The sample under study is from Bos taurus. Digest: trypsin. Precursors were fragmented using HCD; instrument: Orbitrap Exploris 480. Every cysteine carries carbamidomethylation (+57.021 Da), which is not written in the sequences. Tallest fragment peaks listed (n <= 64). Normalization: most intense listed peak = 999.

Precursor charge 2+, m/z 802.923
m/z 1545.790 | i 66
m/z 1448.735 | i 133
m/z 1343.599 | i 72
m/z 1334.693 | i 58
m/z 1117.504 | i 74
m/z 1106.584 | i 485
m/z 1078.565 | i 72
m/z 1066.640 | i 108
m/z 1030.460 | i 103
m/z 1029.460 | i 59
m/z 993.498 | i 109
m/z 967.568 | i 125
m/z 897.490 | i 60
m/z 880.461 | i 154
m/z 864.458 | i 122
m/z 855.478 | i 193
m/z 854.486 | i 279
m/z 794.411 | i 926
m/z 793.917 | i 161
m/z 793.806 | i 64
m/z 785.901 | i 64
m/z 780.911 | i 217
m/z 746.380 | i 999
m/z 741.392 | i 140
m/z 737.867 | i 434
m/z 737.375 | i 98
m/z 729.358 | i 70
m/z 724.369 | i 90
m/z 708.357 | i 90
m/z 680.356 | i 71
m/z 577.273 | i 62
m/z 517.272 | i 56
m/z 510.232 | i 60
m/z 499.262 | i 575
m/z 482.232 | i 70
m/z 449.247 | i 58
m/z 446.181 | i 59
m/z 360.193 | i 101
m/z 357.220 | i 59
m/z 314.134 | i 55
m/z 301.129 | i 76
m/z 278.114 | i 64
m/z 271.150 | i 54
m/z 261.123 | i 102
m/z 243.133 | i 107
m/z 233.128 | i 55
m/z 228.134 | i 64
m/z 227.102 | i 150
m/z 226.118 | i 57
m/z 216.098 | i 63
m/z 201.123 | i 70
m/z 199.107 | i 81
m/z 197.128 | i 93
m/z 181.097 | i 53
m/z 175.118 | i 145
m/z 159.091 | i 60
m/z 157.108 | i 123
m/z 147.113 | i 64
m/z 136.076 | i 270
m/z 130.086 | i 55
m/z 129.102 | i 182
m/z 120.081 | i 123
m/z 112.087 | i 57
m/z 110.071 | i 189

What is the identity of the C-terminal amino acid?
L/I = leucine or isoleucine.

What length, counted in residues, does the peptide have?
13 residues in total.

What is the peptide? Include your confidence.
RNLDIERPTYTNL (99%)

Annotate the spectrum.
[(112.087, "immonium R-NH3"), (136.076, "immonium Y"), (181.097, "internal PT-H2O"), (199.107, "internal PT"), (216.098, "internal TN"), (228.134, "y2-H2O+"), (243.133, "internal IE"), (271.150, "b2+"), (449.247, "b7++"), (482.232, "b4-NH3+"), (499.262, "b4+"), (680.356, "b11++"), (708.357, "y6+"), (737.375, "b12++"), (741.392, "b6+"), (793.917, "parent-H2O++"), (794.411, "parent-NH3++"), (864.458, "y7+"), (880.461, "b7-NH3+"), (897.490, "b7+"), (993.498, "y8+"), (1078.565, "b9-NH3+"), (1106.584, "y9+"), (1334.693, "y11+"), (1448.735, "y12+")]